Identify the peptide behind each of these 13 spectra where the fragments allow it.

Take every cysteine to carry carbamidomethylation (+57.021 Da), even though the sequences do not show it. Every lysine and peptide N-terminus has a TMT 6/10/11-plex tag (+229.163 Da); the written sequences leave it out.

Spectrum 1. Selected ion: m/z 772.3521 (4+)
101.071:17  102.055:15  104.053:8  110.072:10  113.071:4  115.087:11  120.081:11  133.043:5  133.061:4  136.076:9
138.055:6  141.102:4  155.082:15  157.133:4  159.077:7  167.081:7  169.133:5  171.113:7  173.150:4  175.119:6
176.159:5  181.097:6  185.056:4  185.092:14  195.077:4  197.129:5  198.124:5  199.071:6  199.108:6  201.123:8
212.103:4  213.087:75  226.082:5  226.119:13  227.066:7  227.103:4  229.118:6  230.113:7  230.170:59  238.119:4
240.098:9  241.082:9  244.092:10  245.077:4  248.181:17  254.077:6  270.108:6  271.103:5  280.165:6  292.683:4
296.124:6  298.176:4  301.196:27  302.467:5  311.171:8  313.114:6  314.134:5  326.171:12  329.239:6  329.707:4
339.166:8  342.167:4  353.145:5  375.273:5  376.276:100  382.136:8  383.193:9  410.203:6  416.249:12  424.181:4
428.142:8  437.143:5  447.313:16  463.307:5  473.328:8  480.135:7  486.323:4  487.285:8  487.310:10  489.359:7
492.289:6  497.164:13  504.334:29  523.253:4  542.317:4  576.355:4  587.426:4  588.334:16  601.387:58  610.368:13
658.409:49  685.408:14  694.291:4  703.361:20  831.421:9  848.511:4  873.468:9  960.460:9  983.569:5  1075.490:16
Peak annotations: no ion series assigned
Candidate: unknown

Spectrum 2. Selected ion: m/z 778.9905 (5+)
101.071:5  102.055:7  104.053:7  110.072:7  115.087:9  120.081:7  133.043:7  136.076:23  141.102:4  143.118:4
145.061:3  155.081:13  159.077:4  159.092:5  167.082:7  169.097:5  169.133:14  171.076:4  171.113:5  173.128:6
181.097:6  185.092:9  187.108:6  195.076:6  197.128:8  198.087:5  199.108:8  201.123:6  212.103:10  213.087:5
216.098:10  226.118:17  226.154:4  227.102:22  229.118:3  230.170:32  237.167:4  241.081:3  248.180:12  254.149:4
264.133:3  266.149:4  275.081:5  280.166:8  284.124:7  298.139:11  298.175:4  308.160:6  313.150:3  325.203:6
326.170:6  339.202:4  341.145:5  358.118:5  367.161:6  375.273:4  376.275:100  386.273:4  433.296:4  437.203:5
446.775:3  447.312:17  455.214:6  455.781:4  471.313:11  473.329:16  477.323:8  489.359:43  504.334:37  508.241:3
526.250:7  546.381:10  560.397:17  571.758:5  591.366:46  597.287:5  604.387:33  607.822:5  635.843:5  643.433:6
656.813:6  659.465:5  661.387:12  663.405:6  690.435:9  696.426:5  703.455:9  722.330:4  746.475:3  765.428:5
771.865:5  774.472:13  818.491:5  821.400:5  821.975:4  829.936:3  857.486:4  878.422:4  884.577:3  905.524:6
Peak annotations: no ion series assigned
Candidate: unidentified

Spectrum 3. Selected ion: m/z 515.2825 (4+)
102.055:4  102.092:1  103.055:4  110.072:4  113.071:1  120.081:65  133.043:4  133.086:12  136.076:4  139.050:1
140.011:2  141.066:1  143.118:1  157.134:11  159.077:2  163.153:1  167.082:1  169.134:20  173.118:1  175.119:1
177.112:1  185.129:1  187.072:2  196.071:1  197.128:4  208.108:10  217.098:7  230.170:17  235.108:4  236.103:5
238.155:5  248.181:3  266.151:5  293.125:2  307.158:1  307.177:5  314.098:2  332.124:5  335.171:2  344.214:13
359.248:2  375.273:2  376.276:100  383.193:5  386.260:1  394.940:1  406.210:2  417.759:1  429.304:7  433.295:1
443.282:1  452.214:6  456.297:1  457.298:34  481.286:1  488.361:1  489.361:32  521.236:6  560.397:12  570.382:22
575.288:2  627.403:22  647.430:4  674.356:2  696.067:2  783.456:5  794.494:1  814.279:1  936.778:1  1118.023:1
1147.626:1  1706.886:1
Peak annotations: no ion series assigned
Candidate: not identified

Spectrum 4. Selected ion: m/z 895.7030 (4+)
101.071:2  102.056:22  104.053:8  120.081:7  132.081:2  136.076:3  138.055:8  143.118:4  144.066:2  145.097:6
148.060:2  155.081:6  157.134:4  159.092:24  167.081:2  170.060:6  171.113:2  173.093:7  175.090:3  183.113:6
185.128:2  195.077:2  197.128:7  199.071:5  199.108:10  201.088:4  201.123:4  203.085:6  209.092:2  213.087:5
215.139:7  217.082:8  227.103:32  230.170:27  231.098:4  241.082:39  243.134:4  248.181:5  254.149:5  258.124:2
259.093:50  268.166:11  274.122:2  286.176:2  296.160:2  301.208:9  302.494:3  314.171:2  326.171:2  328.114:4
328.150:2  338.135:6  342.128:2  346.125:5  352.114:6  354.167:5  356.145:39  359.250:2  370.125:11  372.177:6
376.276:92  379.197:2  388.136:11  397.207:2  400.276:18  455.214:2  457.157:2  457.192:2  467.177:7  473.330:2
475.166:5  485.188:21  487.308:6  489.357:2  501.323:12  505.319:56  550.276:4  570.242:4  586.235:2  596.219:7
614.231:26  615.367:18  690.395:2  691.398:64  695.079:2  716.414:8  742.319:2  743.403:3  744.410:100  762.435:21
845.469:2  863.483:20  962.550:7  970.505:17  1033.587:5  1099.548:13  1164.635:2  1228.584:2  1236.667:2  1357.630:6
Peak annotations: 376.276 [y(1) +K]; 505.319 [y(2) +E]; 691.398 [y(3) +W]; 762.435 [y(4) +A]; 863.483 [y(5) +T]; 962.550 [y(6) +V]; 1033.587 [y(7) +A]; 1164.635 [y(8) +M]; 301.208 [b(1) +A]; 400.276 [b(2) +V]; 501.323 [b(3) +T]; 615.367 [b(4) +N]; 744.410 [b(5) +E]; 970.505 [b(7) +PE]; 1099.548 [b(8) +E]; 1228.584 [b(9) +E]; 1357.630 [b(10) +E]; 359.250 [y(1)-NH3]; 487.308 [y(2)-H2O]; 845.469 [y(5)-H2O]; 473.330 [a(3)]; 716.414 [a(5)]; 143.118 [internal AV-CO]; 145.097 [internal AT-CO]; 155.081 [internal AT-H2O]; 157.134 [internal LA-CO]; 171.113 [internal AV]; 173.093 [internal AT]; 175.090 [internal AM-CO]; 183.113 [internal VT-H2O]; 185.128 [internal LA]; 197.128 [internal TL-H2O]; 199.071 [internal SE-H2O]; 199.108 [internal EP-CO]; 201.123 [internal VT]; 203.085 [internal AM]; 209.092 [internal EP-H2O]; 215.139 [internal TL]; 217.082 [internal SE]; 227.103 [internal EP]; 231.098 [internal EE-CO]; 241.082 [internal EE-H2O]; 243.134 [internal EL]; 258.124 [internal AW]; 259.093 [internal EE]; 268.166 [internal LAT-H2O]; 274.122 [internal AMA]; 286.176 [internal LAT]; 296.160 [internal ELA-H2O]; 314.171 [internal ELA]; 328.114 [internal SEE-H2O]; 338.135 [internal EPE-H2O]; 346.125 [internal SEE]; 354.167 [internal EEL-H2O]; 356.145 [internal EPE]; 370.125 [internal EEE-H2O]; 372.177 [internal EEL]; 388.136 [internal EEE]; 475.166 [internal SEEE]; 485.188 [internal EPEE]; 614.231 [internal PEEEE]; 102.056 [imm E]; 104.053 [imm M]; 159.092 [imm W]; 230.170 [whole tag]
Candidate: AVTNEPEEEELATLSEEEIAMAVTAWEK selected as M+2
Certainty: 0.99

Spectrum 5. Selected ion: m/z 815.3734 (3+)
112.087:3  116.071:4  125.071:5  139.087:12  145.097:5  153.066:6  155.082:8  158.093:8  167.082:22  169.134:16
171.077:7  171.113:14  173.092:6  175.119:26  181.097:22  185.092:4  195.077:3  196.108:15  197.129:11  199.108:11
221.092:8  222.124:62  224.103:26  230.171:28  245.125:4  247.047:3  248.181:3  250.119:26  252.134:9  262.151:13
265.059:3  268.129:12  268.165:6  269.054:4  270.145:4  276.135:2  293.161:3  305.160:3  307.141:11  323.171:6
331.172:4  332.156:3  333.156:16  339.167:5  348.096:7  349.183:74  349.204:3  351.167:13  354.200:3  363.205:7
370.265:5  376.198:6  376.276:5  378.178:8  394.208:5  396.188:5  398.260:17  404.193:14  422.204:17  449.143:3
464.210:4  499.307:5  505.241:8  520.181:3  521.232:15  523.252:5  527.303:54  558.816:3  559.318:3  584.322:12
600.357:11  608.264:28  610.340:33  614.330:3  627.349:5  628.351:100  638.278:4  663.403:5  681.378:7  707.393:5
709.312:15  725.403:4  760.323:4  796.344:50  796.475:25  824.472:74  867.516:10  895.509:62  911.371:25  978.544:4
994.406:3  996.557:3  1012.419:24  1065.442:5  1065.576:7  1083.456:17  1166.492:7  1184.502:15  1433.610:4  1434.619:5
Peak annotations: 175.119 [y(1) +R]; 262.151 [y(2) +S]; 349.183 [y(3) +S]; 464.210 [y(4) +D]; 521.232 [y(5) +G]; 608.264 [y(6) +S]; 709.312 [y(7) +T]; 796.344 [y(8) +S]; 911.371 [y(9) +D]; 1012.419 [y(10) +T]; 1083.456 [y(11) +A]; 1184.502 [y(12) +T]; 398.260 [b(2) +PA]; 527.303 [b(3) +E]; 628.351 [b(4) +T]; 725.403 [b(5) +P]; 824.472 [b(6) +V]; 895.509 [b(7) +A]; 996.557 [b(8) +T]; 158.093 [y(1)-NH3]; 245.125 [y(2)-NH3]; 331.172 [y(3)-H2O]; 332.156 [y(3)-NH3]; 994.406 [y(10)-H2O]; 1065.442 [y(11)-H2O]; 1166.492 [y(12)-H2O]; 610.340 [b(4)-H2O]; 707.393 [b(5)-H2O]; 978.544 [b(8)-H2O]; 1065.576 [b(9)-H3PO4]; 370.265 [a(2)]; 499.307 [a(3)]; 600.357 [a(4)]; 796.475 [a(6)]; 867.516 [a(7)]; 145.097 [internal AT-CO]; 155.082 [internal AT-H2O]; 169.134 [internal PV-CO]; 171.113 [internal VA]; 173.092 [internal AT]; 181.097 [internal TP-H2O]; 197.129 [internal PV]; 199.108 [internal TP]; 247.047 [internal S(ph)P-H2O]; 252.134 [internal PTA-H2O]; 265.059 [internal S(ph)P]; 268.165 [internal PVA]; 269.054 [internal TS(ph)]; 270.145 [internal PTA]; 112.087 [imm R-NH3]; 230.171 [whole tag]
Candidate: PAETPVATS(ph)PTATDSTSGDSSR
Certainty: 0.95

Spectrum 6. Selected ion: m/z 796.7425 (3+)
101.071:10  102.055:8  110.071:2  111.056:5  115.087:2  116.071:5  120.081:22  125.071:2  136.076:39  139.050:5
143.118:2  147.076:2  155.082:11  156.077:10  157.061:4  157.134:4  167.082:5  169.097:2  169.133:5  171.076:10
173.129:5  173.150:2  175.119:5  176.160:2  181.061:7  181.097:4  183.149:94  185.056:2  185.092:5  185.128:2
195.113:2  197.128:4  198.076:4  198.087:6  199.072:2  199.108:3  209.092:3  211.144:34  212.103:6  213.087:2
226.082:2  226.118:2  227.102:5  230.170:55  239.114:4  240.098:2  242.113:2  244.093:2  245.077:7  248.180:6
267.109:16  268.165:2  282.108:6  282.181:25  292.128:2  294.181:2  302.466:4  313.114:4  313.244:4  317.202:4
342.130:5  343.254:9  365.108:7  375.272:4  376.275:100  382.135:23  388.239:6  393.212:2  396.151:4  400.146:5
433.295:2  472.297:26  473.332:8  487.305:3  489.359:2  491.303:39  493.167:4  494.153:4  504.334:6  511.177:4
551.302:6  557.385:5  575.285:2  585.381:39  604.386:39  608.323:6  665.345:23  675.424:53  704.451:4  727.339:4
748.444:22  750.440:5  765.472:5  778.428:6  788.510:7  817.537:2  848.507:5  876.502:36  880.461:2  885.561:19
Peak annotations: no ion series assigned
Candidate: unassigned

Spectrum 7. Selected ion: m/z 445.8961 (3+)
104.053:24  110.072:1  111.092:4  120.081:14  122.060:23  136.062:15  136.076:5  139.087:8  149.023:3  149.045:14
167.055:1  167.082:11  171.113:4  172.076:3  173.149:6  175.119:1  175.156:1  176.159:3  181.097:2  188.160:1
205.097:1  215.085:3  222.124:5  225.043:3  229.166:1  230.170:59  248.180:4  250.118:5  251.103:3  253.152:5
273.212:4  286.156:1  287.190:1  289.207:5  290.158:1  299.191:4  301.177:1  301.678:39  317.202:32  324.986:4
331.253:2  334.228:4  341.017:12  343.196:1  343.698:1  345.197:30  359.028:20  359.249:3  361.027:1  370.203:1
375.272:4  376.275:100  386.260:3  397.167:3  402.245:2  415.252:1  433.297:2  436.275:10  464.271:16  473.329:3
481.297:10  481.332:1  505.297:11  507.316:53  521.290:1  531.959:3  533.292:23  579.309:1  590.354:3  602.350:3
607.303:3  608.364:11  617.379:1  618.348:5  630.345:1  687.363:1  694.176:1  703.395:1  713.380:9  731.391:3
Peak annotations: 376.275 [y(1) +K]; 507.316 [y(2) +M]; 608.364 [y(3) +T]; 317.202 [b(1) +S]; 464.271 [b(2) +F]; 359.249 [y(1)-NH3]; 590.354 [y(3)-H2O]; 533.292 [b(3)-H3PO4]; 630.345 [b(4)-H3PO4]; 731.391 [b(5)-H3PO4]; 289.207 [a(1)]; 436.275 [a(2)]; 104.053 [imm M]; 120.081 [imm F]; 230.170 [whole tag]
Candidate: SFS(ph)PTMK
Certainty: 0.99

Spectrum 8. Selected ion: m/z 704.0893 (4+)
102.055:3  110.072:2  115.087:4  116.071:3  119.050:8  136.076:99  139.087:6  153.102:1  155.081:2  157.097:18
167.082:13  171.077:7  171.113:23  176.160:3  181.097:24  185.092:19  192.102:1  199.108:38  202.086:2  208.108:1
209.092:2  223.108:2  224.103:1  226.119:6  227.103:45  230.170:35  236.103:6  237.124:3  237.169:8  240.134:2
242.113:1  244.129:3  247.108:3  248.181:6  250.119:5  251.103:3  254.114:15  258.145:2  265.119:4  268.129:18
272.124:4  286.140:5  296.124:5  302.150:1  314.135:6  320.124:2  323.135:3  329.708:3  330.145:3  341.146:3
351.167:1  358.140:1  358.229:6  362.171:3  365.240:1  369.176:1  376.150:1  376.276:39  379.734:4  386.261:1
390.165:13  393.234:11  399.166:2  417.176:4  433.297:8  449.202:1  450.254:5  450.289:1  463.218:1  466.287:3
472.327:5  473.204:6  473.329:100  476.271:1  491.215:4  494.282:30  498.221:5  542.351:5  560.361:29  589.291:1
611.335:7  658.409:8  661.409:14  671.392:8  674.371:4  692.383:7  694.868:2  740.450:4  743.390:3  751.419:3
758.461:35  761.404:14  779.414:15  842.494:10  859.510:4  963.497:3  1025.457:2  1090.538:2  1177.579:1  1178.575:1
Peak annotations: no ion series assigned
Candidate: unassigned

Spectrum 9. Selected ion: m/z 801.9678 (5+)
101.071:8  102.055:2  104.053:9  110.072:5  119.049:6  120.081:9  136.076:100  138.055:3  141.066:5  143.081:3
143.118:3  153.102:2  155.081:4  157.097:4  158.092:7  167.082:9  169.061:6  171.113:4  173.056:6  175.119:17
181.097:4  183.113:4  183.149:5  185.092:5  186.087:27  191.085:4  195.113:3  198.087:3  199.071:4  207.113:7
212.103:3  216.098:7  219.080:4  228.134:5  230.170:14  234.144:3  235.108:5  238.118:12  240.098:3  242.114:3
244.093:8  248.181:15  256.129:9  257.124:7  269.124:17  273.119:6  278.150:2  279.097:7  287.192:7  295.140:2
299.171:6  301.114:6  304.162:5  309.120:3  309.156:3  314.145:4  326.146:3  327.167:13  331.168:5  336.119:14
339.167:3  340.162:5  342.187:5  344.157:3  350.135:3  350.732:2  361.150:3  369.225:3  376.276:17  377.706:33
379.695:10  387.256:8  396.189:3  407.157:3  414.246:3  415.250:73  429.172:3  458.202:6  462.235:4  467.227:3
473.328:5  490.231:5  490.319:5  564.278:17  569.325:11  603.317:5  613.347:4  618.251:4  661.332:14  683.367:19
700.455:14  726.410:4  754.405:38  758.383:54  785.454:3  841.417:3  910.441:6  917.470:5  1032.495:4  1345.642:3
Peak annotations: no ion series assigned
Candidate: not identified

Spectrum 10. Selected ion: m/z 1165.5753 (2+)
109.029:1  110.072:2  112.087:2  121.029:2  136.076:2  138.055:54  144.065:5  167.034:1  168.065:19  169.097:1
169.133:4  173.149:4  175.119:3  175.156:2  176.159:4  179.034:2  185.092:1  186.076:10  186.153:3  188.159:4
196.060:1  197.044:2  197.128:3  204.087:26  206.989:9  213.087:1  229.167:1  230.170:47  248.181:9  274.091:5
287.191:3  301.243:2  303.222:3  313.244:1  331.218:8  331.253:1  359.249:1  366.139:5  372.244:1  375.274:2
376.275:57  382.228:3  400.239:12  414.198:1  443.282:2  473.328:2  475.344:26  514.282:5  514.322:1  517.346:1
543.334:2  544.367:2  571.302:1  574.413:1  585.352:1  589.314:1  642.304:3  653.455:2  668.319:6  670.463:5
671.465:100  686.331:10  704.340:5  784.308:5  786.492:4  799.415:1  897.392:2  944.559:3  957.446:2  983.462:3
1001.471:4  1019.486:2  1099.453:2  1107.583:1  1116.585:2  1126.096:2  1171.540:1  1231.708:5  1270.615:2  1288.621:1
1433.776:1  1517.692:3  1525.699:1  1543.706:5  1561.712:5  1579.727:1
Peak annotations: 376.275 [y(1) +K]; 475.344 [y(2) +V]; 574.413 [y(3) +V]; 671.465 [y(4) +P]; 786.492 [y(5) +D]; 944.559 [y(7) +SA]; 1231.708 [y(10) +STV]; 1433.776 [y(12) +SD]; 331.218 [b(1) +T]; 784.308 [b(5)]; 897.392 [b(6) +L]; 1099.453 [b(8) +SD]; 359.249 [y(1)-NH3]; 653.455 [y(4)-H2O]; 400.239 [b(2)-H3PO4]; 514.282 [b(3)-H3PO4]; 571.302 [b(4)-H3PO4]; 686.331 [b(5)-H3PO4]; 799.415 [b(6)-H3PO4]; 1001.471 [b(8)-H3PO4]; 1288.621 [b(11)-H3PO4]; 1561.712 [b(14)-H3PO4]; 303.222 [a(1)]; 1116.585 [parent-H3PO4++]; 169.133 [internal PV-CO]; 185.092 [internal DP-CO]; 197.128 [internal PV]; 213.087 [internal DP]; 230.170 [whole tag]
Candidate: TS(ph)NGDLSDSTVSADPVVK
Certainty: 0.98

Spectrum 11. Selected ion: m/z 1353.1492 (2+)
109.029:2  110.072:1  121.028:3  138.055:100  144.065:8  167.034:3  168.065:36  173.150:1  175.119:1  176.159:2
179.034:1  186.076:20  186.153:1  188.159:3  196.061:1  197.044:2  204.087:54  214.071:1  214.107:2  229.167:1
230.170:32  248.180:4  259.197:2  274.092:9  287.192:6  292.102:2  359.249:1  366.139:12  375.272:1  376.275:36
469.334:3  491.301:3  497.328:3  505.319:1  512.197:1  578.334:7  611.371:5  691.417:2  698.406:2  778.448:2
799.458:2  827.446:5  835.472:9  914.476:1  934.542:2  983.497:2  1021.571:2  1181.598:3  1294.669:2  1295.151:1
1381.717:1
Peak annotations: no ion series assigned
Candidate: none found

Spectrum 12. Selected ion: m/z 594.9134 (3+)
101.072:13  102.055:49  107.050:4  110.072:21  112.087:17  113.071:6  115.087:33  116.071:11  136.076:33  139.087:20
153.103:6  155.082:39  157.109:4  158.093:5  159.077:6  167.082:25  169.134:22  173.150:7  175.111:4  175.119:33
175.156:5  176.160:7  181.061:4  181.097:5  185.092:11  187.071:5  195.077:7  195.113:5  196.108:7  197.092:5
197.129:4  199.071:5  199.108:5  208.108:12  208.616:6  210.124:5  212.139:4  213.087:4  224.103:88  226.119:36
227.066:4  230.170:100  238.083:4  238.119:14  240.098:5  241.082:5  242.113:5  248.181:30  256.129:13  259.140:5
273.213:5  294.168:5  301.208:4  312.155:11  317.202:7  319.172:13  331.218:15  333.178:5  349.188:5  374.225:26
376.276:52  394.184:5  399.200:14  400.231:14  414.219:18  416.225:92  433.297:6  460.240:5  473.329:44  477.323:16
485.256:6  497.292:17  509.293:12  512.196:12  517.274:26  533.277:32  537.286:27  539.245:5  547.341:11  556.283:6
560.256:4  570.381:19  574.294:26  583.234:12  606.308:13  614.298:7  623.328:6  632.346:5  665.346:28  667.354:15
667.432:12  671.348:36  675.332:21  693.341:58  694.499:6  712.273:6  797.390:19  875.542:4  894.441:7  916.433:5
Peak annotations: 175.119 [y(1) +R]; 319.172 [y(3) +GS]; 416.225 [y(4) +P]; 208.616 [y(4)++]; 517.274 [y(5) +T]; 259.140 [y(5)++]; 574.294 [y(6) +G]; 671.348 [y(7) +P]; 317.202 [b(1) +S]; 374.225 [b(2) +G]; 537.286 [b(3) +Y]; 157.109 [y(1)-H2O]; 158.093 [y(1)-NH3]; 399.200 [y(4)-NH3]; 556.283 [y(6)-H2O]; 797.390 [y(9)-H3PO4]; 894.441 [y(10)-H3PO4]; 606.308 [b(4)-H2O]; 693.341 [b(5)-H3PO4]; 509.293 [a(3)]; 224.103 [internal PGS-H2O]; 238.119 [internal PGT-H2O]; 242.113 [internal PGS]; 256.129 [internal PGT]; 112.087 [imm R-NH3]; 136.076 [imm Y]; 230.170 [whole tag]
Candidate: SGYSS(ph)PGS(ph)PGTPGSR
Certainty: 0.65
Not ruled out: SGYS(ph)SPGS(ph)PGTPGSR (confidence 0.30)
These differ only in where the modification sits.

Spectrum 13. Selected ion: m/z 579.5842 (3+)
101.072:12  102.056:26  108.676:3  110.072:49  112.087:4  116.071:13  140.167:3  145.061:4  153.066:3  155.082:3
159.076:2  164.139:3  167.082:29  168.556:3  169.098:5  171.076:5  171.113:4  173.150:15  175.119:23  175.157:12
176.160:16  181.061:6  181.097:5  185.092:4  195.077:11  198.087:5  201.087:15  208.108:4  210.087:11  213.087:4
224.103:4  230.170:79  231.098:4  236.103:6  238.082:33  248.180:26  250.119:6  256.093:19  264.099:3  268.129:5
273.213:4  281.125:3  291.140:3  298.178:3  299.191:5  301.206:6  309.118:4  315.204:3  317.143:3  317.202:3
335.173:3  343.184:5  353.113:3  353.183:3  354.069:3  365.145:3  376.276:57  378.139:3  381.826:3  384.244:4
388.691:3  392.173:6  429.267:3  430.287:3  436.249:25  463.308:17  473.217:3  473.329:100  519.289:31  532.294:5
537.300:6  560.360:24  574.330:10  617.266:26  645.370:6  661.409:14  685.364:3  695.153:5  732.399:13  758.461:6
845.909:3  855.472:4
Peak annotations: 376.276 [y(1) +K]; 473.329 [y(2) +P]; 560.360 [y(3) +S]; 661.409 [y(4) +T]; 758.461 [y(5) +P]; 436.249 [b(2)-H3PO4]; 617.266 [b(3)-H3PO4]; 110.072 [imm H]; 230.170 [whole tag]
Candidate: S(ph)HT(ph)PS(ph)PTSPK
Certainty: 0.98

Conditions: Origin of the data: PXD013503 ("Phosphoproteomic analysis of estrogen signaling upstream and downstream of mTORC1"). Biological source: Homo sapiens. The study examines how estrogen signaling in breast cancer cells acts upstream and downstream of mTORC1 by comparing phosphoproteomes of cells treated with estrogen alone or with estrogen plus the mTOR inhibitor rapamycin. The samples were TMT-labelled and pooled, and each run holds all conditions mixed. Acquisition was done on Q Exactive.